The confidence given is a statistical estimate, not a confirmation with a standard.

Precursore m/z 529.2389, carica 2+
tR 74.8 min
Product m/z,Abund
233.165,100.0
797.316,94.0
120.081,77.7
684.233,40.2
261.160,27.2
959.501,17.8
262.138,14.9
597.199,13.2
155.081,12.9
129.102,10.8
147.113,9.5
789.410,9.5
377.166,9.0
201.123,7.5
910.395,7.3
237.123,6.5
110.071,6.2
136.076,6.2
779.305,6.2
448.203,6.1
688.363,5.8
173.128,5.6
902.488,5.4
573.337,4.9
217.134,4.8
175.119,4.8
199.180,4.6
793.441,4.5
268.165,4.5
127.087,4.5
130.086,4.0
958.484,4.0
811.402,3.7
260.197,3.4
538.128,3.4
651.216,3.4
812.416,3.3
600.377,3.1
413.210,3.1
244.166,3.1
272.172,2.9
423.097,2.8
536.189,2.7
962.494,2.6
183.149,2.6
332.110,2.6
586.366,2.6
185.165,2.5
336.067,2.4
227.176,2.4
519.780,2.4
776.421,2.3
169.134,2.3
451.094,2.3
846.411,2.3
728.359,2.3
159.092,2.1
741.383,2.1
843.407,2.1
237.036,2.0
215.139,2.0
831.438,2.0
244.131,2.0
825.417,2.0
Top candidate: FILSC[+45.9877]ADDK
Confidence: near certain, 99%
Monoisotopic mass: 1056.4620 Da | Error: +1.2 ppm | Bonds covered: 8 of 8 | Protein: Platelet-activating factor acetylhydrolase IB subunit alpha (Pafah1b1, P63004) | Protein positions: 352-360 | Order not shown by the fragments: none
Explained peaks: 233.165 -> a(2), 797.316 -> y(7), 120.081 -> immonium F, 684.233 -> y(6), 261.160 -> b(2), 262.138 -> y(2), 597.199 -> y(5), 129.102 -> y(1)-H2O, 147.113 -> y(1), 377.166 -> y(3), 201.123 -> int. LS, 910.395 -> y(8), 779.305 -> y(7)-H2O, 448.203 -> y(4), 173.128 -> int. LS-CO, 199.180 -> int. IL-CO, 130.086 -> y(1)-NH3, 423.097 -> int. SC[+45.9877]AD, 336.067 -> int. C[+45.9877]AD, 227.176 -> int. IL, 451.094 -> int. C[+45.9877]ADD, 237.036 -> int. SC[+45.9877], 244.131 -> y(2)-H2O

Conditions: The sample analysed here came from Rattus norvegicus. The sample: strain: BXH6 recombinant inbred; material: liver; genotype: wild type. The enzyme used for digestion was trypsin. Instrument = Orbitrap Exploris 480; fragmentation = HCD.